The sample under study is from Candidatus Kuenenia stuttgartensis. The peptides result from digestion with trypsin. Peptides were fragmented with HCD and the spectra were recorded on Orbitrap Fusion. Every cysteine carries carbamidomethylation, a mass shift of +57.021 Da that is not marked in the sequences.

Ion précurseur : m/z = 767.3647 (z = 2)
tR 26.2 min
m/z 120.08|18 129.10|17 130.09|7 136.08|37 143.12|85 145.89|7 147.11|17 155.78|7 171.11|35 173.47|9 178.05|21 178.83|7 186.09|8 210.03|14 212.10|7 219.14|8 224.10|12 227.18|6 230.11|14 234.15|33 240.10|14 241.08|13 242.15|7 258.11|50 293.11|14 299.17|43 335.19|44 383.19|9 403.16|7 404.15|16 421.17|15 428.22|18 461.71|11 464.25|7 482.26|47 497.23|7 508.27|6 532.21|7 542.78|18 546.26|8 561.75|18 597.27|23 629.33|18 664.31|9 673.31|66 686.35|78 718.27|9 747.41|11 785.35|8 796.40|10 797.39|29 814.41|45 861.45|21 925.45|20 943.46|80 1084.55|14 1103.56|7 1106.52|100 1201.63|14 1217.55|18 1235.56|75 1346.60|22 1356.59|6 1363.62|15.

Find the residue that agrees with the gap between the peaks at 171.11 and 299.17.
Measured gap 128.06 versus residue mass 128.06: a match to glutamine (Q).

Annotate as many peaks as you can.
y1 +K = 147.11, y2 +S = 234.15, y3 +T = 335.19, y4 +F = 482.26, y5 +F = 629.33, y6 +G = 686.35, y7 +Q = 814.41, y8 +E = 943.46, y9 +Y = 1106.52, y10 +E = 1235.56, y11 +Q = 1363.62, b2 +GI = 171.11, b3 +Q = 299.17, b4 +E = 428.22, y1-H2O = 129.10, y1-NH3 = 130.09, y4-H2O = 464.25, y7-H2O = 796.40, y7-NH3 = 797.39, y8-H2O = 925.45, y10-H2O = 1217.55, y11-NH3 = 1346.60, y11-H2O++ = 673.31, a2 = 143.12, internal QG = 186.09, internal QE-CO = 230.11, internal QE-H2O = 240.10, internal IQ = 242.15, internal QE = 258.11, internal EY = 293.11, internal QEY-H2O = 403.16, internal QEY = 421.17, Imm-F = 120.08, Imm-Y = 136.08

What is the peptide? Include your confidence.
GIQEYEQGFFTSK (near certain)

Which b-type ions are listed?
b2, b3 and b4.

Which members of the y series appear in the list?
y1, y2, y3, y4, y5, y6, y7, y8, y9, y10 and y11.

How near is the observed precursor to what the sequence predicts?
Calculated m/z: 767.3646; error: +0.1 ppm.